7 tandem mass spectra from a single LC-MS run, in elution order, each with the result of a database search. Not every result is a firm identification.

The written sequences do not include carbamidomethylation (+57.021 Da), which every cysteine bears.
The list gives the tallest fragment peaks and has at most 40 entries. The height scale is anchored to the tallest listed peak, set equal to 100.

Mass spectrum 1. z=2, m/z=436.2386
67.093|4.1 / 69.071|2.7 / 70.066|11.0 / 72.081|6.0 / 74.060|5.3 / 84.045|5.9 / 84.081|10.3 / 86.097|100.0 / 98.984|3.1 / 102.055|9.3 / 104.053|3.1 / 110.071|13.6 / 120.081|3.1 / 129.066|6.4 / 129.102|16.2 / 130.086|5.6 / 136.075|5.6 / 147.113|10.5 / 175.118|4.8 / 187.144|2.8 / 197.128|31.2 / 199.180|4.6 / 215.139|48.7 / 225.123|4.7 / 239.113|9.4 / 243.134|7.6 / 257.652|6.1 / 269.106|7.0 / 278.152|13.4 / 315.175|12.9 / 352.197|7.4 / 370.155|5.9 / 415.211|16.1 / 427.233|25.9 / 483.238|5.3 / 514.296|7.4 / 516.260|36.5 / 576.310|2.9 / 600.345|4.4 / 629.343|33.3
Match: EIITHMK
Conf.: fairly confident
Ion assignments:
ion	m/z
imm. L/I	86.097
a2	215.139
y4	516.260
y5	629.343
precursor-H2O++	427.233
y1-H2O	129.102
y3	415.211
imm. H	110.071
y2	278.152
y5++	315.175
y1	147.113
imm. K-NH3	84.081
int(TH)	239.113
a1	102.055
b2	243.134
int(ITH)	352.197
int(HM)	269.106
imm. E-H2O	84.045
int(THM)	370.155
y1-NH3	130.086
int(ITHM)	483.238
imm. T	74.060
b2-H2O	225.123
imm. M	104.053
b5-H2O	576.310

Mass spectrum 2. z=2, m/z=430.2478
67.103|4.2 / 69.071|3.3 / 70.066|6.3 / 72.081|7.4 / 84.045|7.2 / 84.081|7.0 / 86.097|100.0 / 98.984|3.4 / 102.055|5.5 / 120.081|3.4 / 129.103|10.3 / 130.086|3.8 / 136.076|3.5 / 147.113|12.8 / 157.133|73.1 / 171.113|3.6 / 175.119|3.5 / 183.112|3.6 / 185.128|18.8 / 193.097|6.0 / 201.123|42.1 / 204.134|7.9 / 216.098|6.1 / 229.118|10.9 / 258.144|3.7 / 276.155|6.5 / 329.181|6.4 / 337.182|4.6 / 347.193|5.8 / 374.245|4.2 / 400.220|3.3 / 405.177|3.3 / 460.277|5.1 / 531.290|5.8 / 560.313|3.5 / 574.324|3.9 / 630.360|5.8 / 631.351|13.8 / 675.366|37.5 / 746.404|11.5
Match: AITNLAEK
Conf.: fairly confident
Ion assignments:
ion	m/z
imm. L/I	86.097
a2	157.133
y6	675.366
b2	185.128
y1	147.113
y1-H2O	129.103
imm. E-H2O	84.045
imm. K-NH3	84.081
y2	276.155
y3-H2O	329.181
int(TN)	216.098
y3	347.193
imm. E	102.055
y4	460.277
y5	574.324
y1-NH3	130.086
y2-H2O	258.144
b4	400.220

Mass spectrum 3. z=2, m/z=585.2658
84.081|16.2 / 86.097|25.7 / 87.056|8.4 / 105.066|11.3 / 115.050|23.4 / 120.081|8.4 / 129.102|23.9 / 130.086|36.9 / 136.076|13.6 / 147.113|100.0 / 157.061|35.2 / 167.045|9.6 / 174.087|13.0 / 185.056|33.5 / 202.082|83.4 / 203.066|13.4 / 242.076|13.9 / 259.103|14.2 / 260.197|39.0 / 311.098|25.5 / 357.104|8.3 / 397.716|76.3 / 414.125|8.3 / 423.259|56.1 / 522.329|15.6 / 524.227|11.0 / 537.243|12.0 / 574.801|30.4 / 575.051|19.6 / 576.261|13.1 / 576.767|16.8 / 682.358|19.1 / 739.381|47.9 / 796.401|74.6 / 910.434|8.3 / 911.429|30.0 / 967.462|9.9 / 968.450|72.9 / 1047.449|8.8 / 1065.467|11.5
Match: unknown

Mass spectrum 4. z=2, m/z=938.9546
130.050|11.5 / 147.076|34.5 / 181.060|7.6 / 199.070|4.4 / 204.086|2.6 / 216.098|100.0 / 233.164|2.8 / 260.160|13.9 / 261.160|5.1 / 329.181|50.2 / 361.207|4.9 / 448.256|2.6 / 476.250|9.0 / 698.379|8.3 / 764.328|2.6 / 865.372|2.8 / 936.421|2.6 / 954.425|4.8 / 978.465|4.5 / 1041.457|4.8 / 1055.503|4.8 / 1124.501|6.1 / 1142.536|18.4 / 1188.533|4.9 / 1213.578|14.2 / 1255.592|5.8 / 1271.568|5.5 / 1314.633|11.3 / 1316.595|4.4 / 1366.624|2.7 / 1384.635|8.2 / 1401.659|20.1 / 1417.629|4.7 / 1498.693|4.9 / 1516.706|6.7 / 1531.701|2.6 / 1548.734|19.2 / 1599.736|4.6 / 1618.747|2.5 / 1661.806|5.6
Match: no reliable match

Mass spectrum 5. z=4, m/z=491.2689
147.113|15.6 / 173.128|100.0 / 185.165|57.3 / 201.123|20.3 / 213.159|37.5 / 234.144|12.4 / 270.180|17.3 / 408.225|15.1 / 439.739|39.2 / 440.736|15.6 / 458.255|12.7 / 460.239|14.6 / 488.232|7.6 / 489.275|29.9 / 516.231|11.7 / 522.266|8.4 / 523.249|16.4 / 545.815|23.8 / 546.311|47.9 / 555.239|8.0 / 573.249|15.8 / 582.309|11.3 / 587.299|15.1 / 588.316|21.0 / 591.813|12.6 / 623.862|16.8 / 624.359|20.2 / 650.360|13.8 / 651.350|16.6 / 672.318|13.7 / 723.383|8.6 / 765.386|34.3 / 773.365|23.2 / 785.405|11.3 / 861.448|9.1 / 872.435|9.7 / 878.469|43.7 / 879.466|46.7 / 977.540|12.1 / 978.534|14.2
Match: no confident match

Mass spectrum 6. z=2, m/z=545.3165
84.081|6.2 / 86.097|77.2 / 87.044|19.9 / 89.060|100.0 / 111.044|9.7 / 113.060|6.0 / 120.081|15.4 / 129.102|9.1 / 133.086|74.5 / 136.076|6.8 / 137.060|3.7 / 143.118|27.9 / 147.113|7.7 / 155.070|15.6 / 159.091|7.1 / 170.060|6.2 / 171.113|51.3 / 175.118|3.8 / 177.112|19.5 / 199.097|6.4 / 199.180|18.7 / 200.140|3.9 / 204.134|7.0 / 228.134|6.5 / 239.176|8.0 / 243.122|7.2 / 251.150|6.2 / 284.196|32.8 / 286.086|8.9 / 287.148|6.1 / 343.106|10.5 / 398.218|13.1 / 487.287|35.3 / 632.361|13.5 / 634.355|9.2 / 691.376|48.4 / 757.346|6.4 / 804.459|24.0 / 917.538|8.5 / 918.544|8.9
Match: not identified
Several fragments fit a peptide of similar m/z: VALIGFPSVGK (2+, m/z 544.33): y1 147.113, b2 171.113, y2 204.134, b3 284.196, y5 487.287, y6 634.355, y7 691.376, y8 804.459

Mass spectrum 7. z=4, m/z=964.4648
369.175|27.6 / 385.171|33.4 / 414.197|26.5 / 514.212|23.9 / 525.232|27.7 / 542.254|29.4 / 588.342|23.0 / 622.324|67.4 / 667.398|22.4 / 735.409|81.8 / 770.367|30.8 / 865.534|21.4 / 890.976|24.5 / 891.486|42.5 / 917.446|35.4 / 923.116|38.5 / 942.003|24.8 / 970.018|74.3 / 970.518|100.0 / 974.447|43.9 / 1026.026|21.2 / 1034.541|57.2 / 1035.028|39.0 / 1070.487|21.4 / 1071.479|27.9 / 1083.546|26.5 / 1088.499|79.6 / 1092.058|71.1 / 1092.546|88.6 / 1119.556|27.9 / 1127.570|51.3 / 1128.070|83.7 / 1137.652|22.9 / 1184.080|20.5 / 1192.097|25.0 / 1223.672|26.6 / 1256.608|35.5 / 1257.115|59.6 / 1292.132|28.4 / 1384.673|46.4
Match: no peptide assigned

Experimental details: The biological source of the sample is Nezara viridula. The sample: material: salivary glands; sex and stage: mature female; extract: soluble protein extract, trypsin digest. Proteins were digested with trypsin. Instrument = Q Exactive Plus.